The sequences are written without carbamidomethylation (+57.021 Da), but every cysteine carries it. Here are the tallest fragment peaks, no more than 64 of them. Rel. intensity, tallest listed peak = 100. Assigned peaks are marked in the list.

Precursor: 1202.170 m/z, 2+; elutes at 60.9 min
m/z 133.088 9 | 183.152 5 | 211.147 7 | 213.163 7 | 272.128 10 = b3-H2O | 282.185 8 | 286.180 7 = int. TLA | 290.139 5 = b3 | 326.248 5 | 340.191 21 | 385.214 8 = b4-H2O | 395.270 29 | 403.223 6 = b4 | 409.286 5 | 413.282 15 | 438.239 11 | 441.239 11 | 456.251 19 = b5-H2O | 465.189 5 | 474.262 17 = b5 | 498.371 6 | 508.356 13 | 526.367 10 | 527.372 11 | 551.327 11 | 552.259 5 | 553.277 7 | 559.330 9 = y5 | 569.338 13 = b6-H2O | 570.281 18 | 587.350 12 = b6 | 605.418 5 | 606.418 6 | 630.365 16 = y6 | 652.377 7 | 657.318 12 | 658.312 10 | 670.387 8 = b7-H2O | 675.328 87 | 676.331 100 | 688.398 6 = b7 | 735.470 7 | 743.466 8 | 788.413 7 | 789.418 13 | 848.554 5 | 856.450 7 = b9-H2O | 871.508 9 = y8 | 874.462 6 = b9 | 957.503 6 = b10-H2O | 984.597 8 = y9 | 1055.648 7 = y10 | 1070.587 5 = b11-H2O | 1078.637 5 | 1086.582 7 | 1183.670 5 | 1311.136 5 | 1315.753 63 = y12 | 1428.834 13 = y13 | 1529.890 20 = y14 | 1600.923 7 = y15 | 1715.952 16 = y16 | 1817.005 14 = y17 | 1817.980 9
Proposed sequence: TSTLALTN(deam)ATLPYALQIANQGIK - 99%
Modifications: deamidation on N8 | Formula: C107H179N27O35 | Calculated monoisotopic mass: 2402.3057 Da | Explained intensity: 38% | Cleavages seen: 14 of 22 | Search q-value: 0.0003 | Protein: Alanine dehydrogenase (ald, A0AAW8RA40) | Protein positions: 308-330

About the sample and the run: Proteins were subjected to digestion with trypsin. MS/MS on Q Exactive HF-X, fragmentation by HCD.